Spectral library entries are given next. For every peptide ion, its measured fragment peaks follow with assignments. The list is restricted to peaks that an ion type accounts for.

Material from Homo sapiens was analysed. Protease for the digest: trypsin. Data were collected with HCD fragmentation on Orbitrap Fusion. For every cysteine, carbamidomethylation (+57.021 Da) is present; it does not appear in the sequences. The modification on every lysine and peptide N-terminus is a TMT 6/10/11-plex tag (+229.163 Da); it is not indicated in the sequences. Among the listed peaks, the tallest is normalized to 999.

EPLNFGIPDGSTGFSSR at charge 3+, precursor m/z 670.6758
120.080   999 = immonium F
175.119   132 = y1
183.149   86 = int PL-CO
185.092   105 = int PD-CO
211.144   41 = int PL
213.087   124 = int PD
230.169   167 = intact tag
245.123   38 = y2-NH3
262.118   43 = int NF
270.109   56 = int PDG
331.219   58 = a1
357.140   31 = int PDGS
359.212   299 = b1
456.264   121 = b2
505.730   42 = y10²⁺
553.270   85 = y5
569.348   165 = b3
655.396   58 = a4
683.389   517 = b4
741.348   31 = y7
780.364   41 = y8-H2O
798.372   421 = y8
802.465   64 = a5
830.457   128 = b5
887.480   556 = b6
913.398   215 = y9
972.567   61 = a7
992.445   47 = y10-H2O
1000.564   51 = b7
1010.453   443 = y10
Estimated confidence: 0.99

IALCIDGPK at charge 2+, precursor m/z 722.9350
133.042   41 = immonium C(cam)
155.081   143 = int GP
230.170   999 = intact tag
315.259   219 = a1
343.254   332 = b1
376.275   351 = y1
414.290   263 = b2
473.329   151 = y2
499.379   32 = a3
527.376   137 = b3
530.350   649 = y3
645.376   125 = y4
687.406   165 = b4
758.462   62 = y5
800.495   52 = b5
915.518   287 = b6
918.494   96 = y6
972.542   54 = b7
1031.574   66 = y7
1102.612   114 = y8
Estimated confidence: 0.99

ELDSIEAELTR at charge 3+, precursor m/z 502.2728
158.092   76 = y1-NH3
173.092   85 = int EA-CO
175.118   303 = y1
183.076   69 = int EA-H2O
197.128   55 = int LT-H2O
201.087   145 = int EA
215.139   82 = int LT
230.170   124 = intact tag
259.140   191 = y2-NH3
276.167   139 = y2
330.128   45 = int EAE
331.216   42 = a1
359.211   204 = b1
389.248   248 = y3
444.298   44 = a2
472.293   189 = b2
500.285   57 = y4-H2O
518.291   236 = y4
587.323   960 = b3
589.329   592 = y5
646.358   136 = a4
656.340   322 = b4-H2O
674.355   999 = b4
700.360   182 = y6-H2O
718.370   519 = y6
759.445   73 = a5
769.427   57 = b5-H2O
787.439   157 = b5
916.475   53 = b6
Estimated confidence: 0.99

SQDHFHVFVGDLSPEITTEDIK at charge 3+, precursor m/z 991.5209
120.081   148 = immonium F
230.170   999 = intact tag
317.201   250 = b1
349.175   132 = b4²⁺
376.275   477 = y1
489.358   384 = y2
491.240   687 = b6²⁺
540.775   397 = b7²⁺
560.287   299 = b3
604.391   178 = y3
614.309   354 = b8²⁺
663.844   111 = b9²⁺
664.350   120 = b9²⁺ 13C
697.349   294 = b4
733.433   229 = y4
749.865   287 = b11²⁺
834.480   273 = y5
844.411   447 = b5
935.523   266 = y6
981.472   175 = b6
1080.530   134 = b7
1274.707   166 = y9
Estimated confidence: 0.99

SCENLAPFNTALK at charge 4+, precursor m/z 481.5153
120.080   207 = immonium F
141.102   64 = int AP-CO
169.096   55 = int AP
198.086   42 = int NT-H2O
216.097   140 = int NT
217.133   500 = int PF-CO
230.169   297 = intact tag
245.127   232 = int PF
317.201   143 = b1
359.169   238 = int PFN
376.274   969 = y1
379.241   41 = y5-H2O²⁺
449.237   84 = a2
460.217   74 = int PFNT
477.231   492 = b2
489.358   999 = y2
501.795   60 = y7-NH3²⁺
510.306   45 = y7²⁺
560.394   266 = y3
578.276   118 = a3
606.273   375 = b3
661.446   146 = y4
692.323   112 = a4
720.315   852 = b4
757.478   63 = y5-H2O
758.460   48 = y5-NH3
775.487   154 = y5
805.404   114 = a5
816.373   52 = b5-NH3
833.397   221 = b5
887.413   75 = b6-NH3
904.435   331 = b6
922.553   58 = y6
Estimated confidence: 0.99

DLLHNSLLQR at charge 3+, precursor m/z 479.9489
158.092   65 = y1-NH3
175.118   527 = y1
202.080   63 = int NS
230.169   896 = intact tag
242.149   102 = int LQ
252.110   72 = int HN
286.152   110 = y2-NH3
345.195   645 = b1
354.714   85 = b4²⁺
411.735   81 = b5²⁺
416.262   177 = y3
430.285   260 = a2
434.240   115 = y7²⁺
446.243   234 = b6-H2O²⁺
458.279   999 = b2
502.785   65 = b7-H2O²⁺
529.341   170 = y4
543.363   260 = a3
571.364   976 = b3
616.377   287 = y5
708.418   79 = b4
730.418   523 = y6
867.486   116 = y7
Estimated confidence: 0.99